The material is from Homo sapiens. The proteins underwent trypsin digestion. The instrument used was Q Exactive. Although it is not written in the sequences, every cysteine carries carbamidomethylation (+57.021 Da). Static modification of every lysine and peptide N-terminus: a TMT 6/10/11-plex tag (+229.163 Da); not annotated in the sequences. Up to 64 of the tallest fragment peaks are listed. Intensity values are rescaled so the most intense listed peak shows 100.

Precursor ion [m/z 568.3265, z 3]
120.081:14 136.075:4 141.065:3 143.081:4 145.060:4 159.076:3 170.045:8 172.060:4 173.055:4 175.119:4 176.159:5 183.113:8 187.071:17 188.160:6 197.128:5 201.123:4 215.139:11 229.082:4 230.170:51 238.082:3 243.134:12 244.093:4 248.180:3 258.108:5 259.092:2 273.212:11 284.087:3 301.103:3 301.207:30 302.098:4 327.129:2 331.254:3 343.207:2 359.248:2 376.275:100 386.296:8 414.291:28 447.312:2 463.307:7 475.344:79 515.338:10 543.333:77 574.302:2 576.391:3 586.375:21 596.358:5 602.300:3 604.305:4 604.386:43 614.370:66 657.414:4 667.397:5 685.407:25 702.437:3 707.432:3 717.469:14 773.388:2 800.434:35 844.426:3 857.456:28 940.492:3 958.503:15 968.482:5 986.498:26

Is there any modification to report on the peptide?
Yes. Modification(s): deamidation on N6.

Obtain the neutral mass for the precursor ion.
The m/z less the proton mass (1.00728), all multiplied by 3, is 1701.958 Da.

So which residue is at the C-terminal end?
Residue: lysine (K).

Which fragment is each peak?
376.28 = y1 | 475.34 = y2 | 543.33 = b3 | 614.37 = b4 | 230.17 = intact tag | 604.39 = y3 | 800.43 = b6 | 301.21 = b1 | 857.46 = b7 | 414.29 = b2 | 986.50 = b8 | 685.41 = b5 | 586.38 = y3-H2O | 187.07 = int(AN(+0.98)) | 958.50 = a8 | 717.47 = y4 | 243.13 = int(LE) | 215.14 = int(LE-CO) | 273.21 = a1 | 515.34 = a3 | 386.30 = a2 | 596.36 = b4-H2O | 968.48 = b8-H2O | 258.11 = int(AAN(+0.98)) | 667.40 = b5-H2O | 145.06 = int(N(+0.98)G-CO) | 173.06 = int(N(+0.98)G) | 302.10 = int(N(+0.98)GE) | 657.41 = a5 | 244.09 = int(AN(+0.98)G) | 143.08 = int(AA) | 159.08 = int(AN(+0.98)-CO) | 284.09 = int(N(+0.98)GE-H2O) | 359.25 = y1-NH3

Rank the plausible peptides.
ALEAAN(+0.98)GELEVK, 0.99

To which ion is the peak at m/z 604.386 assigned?
The peak at m/z 604.386 is assigned to y3, which represents the last 3 residues (EVK), charge 1+.

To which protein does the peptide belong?
Keratin, type I cytoskeletal 19 (KRT19, P08727), residues 100 to 111.

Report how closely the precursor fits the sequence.
Error +1.3 ppm vs. calculated m/z 568.3258.

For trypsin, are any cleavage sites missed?
No.